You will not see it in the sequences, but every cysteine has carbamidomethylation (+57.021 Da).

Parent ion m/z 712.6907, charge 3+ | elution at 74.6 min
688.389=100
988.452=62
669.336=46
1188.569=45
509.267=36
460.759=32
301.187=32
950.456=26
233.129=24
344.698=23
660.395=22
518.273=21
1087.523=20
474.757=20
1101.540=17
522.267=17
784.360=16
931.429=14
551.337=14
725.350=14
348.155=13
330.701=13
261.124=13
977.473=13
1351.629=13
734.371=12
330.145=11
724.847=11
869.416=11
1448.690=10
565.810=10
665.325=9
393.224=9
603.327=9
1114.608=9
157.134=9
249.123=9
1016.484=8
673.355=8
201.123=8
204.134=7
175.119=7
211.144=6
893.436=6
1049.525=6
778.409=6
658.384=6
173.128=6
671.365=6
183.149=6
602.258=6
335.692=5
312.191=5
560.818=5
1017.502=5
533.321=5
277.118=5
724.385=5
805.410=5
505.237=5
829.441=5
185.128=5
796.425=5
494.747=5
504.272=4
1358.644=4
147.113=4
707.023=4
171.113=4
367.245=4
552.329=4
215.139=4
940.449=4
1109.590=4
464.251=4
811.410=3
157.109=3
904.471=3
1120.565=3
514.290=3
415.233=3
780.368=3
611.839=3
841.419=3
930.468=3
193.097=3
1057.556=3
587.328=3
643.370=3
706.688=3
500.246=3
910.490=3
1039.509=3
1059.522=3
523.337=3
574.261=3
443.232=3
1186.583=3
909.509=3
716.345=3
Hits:
1) FETSHPGIFAVGDINSYPGK: good, 90%
Mass error: +8.4 ppm
Bond coverage: 13 of 19
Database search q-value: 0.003
Neutral mass: 2135.050 Da
Stretches of unproven order: F1-E2, T3-H5, P6-I8, N15-S16
Annotation:
y1: 147.11
y2: 204.13
a2: 249.12
b2: 277.12
y3: 301.19
y4: 464.25
a5: 574.26
b5: 602.26
y6: 665.33
precursor-H2O^3: 706.69
precursor-H2O^3 iso1: 707.02
y7: 778.41
a8: 841.42
b8: 869.42
y8: 893.44
y18^2: 930.47
y9: 950.46
b9: 1016.48
y10: 1049.53
a10: 1059.52
b10: 1087.52
y11: 1120.57
b11: 1186.58
b13: 1358.64

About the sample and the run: Sample from Methylocystis hydrogenophila. Experimental condition: strain: SC2; material: cells. Protein cleavage by trypsin. Spectra from Q Exactive.